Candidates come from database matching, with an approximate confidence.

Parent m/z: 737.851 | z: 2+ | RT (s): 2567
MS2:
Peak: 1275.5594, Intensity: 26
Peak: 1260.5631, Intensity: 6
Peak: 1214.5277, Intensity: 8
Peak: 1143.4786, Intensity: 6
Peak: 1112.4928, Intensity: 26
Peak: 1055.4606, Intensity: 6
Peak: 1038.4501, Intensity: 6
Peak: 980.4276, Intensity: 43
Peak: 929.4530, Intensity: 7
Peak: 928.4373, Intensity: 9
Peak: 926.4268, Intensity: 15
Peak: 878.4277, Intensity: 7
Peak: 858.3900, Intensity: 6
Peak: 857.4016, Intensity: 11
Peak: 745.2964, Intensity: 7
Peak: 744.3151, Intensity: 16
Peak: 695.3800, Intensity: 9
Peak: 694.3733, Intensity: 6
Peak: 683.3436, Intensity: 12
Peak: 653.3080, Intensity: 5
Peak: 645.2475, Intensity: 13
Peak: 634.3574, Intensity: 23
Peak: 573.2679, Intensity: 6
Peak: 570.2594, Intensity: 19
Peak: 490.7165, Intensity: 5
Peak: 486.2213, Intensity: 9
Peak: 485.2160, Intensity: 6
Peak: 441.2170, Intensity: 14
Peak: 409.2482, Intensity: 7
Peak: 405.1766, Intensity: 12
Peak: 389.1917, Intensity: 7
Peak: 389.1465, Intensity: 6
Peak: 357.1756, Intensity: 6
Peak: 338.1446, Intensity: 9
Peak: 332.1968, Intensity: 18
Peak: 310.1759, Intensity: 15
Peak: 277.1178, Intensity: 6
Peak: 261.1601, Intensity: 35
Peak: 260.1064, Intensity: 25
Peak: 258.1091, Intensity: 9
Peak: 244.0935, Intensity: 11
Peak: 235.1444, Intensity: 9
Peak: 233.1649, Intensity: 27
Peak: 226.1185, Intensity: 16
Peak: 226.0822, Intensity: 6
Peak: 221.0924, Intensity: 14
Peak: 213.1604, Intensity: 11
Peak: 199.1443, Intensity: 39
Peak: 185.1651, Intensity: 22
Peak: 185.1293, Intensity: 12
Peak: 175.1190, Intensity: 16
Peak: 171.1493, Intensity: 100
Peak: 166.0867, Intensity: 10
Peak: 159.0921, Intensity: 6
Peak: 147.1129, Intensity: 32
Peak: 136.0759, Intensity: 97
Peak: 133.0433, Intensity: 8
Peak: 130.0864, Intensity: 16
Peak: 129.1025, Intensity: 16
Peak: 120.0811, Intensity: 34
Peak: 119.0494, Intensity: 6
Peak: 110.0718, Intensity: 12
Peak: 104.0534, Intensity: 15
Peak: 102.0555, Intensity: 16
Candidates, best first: {"VVYGENEIEMYK via the M+1 peak": 0.90}
Formula: C66H100N14O22S
Cleavages seen: 8 of 11
Interpreted peaks: 102.0555 [Imm-E]; 104.0534 [Imm-M]; 129.1025 [y1-H2O]; 130.0864 [y1-NH3]; 136.0759 [Imm-Y]; 147.1129 [y1]; 171.1493 [a2]; 199.1443 [b2]; 221.0924 [internal YG]; 226.0822 [internal EN-H2O]; 244.0935 [internal EN]; 310.1759 [y2]; 357.1756 [internal NEI]; 441.2170 [y3]; 486.2213 [internal ENEI]; 570.2594 [y4]; 683.3436 [y5]; 926.4268 [y7]; 1038.4501 [y8-NH3]; 1112.4928 [y9]; 1275.5594 [y10]
Likely co-fragmented peptide: EAHFC[Carbamidomethyl]VLAENC[Carbamidomethyl]DEPQYVK, 3+, precursor 736.99. Ions: 338.1446 [b3]; 485.2160 [b4]; 634.3574 [y5]; 645.2475 [b5]; 744.3151 [b6]; 857.4016 [b7]; 878.4277 [y7]; 928.4373 [b8]

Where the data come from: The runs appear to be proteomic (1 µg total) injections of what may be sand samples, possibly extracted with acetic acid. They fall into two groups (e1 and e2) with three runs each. enzyme=trypsin. Fragmentation: HCD.